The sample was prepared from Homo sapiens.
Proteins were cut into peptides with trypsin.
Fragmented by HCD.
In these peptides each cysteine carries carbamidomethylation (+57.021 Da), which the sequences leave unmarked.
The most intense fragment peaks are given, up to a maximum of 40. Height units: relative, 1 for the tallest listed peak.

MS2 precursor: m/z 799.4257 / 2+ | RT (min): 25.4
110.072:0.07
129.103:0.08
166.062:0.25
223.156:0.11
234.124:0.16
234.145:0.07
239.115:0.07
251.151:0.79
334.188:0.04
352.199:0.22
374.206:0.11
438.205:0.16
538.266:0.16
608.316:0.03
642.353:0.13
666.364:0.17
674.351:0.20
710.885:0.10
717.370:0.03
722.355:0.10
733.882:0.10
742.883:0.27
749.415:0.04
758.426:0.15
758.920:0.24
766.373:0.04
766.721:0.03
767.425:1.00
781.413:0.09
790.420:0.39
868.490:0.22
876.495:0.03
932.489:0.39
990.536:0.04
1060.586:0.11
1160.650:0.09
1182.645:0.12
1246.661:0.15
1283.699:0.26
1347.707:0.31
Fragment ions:
- imm H, 110.072
- y1-18, 129.103
- a2, 223.156
- y2, 234.145
- int. HT, 239.115
- b2, 251.151
- b3-18, 334.188
- b3, 352.199
- y4-64, 374.206
- y4, 438.205
- b5, 538.266
- y6, 608.316
- y13-64^2, 642.353
- b6, 666.364
- y13^2, 674.351
- y14-64^2, 710.885
- b14-18^2, 717.370
- y7, 722.355
- y14-18^2, 733.882
- y14^2, 742.883
- precursor-64^2, 767.425
- precursor-18^2, 790.420
- y9-64, 868.490
- b8, 876.495
- y9, 932.489
- b9, 990.536
- y10, 1060.586
- b11, 1160.650
- y12-64, 1182.645
- y12, 1246.661
- y13-64, 1283.699
- y13, 1347.707
Peptide candidates:
1. IHTGEKPLNGIGM(ox)SK (confidence 0.99)
PTMs: oxidation on M13
Theoretical neutral mass: 1596.8294 Da
Explained intensity: 86%
Bonds covered: 9 of 14
Protein: Zinc finger protein 3 (ZNF3, P17036)
Location: 417-431
Order not fixed by the main ion series: G4-E5, P7-L8, G10-I11, G12-M13, S14-K15